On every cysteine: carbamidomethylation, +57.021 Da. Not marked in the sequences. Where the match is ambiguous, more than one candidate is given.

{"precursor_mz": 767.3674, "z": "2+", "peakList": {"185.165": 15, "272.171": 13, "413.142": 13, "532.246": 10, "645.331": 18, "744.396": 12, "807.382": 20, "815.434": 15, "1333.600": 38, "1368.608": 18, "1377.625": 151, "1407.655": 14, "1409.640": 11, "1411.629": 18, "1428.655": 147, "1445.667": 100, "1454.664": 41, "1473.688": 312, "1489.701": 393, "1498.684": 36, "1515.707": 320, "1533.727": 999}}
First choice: IDNNDFAVIGENGR, high, 90%
Formula: C64H100N20O24 | Precursor mass error: -1.1 ppm | Cleavages seen: 4 of 13 | Organism: Nitrososphaera viennensis | Residues whose order the peaks leave open: I1-F6, G10-R14
Matched peaks: y5 532.246, y6 645.331, y7 744.396, y8 815.434, precursor 1533.727

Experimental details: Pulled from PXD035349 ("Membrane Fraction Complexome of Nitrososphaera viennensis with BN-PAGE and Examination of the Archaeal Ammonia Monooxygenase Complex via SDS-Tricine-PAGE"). Source species: Nitrososphaera viennensis EN76. Sample details: strain: EN76; material: membrane fraction; medium: freshwater medium with ammonium chloride and pyruvate; setting: continuous bioreactor culture; extract: n-dodecyl-beta-D-maltoside solubilised membrane proteins, gel bands. Digestion enzyme: trypsin. For these measurements the instrument was Q Exactive HF. Peaks come from MaxQuant's processed lists, in which most multiply charged fragments are given as 1+.